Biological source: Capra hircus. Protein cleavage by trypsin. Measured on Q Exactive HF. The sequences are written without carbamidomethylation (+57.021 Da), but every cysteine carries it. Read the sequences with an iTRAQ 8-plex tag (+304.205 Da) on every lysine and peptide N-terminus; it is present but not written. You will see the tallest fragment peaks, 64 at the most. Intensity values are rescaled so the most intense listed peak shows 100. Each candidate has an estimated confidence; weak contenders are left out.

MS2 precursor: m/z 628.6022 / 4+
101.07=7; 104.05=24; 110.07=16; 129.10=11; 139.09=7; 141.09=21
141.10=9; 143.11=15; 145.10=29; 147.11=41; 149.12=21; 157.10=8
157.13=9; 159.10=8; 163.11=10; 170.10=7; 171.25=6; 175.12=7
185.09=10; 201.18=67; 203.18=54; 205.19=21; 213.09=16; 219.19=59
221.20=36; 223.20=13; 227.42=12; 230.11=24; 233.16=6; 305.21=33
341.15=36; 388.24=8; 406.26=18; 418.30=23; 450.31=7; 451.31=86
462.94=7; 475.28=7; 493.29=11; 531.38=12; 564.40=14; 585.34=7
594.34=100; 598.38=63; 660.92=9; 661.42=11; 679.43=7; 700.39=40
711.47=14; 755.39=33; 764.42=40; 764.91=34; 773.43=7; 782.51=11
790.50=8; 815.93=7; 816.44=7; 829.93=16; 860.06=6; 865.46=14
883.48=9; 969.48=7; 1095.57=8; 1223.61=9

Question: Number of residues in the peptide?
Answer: A total of 14 residues.

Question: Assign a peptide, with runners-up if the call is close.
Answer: TSFDKPDQMAALFK (99%)

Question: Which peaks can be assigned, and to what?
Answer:
- 101.07: Imm-Q
- 104.05: Imm-M
- 341.15: internal-PDQ
- 406.26: b1
- 451.31: y1
- 475.28: b2-H2O
- 493.29: b2
- 585.34: b5-H2O++
- 594.34: b5++
- 598.38: y2
- 700.39: b7++
- 711.47: y3
- 755.39: b4
- 764.42: b8++
- 782.51: y4
- 829.93: b9++
- 865.46: b10++

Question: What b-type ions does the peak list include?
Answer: b1, b2, b4, b5, b7, b8, b9 and b10.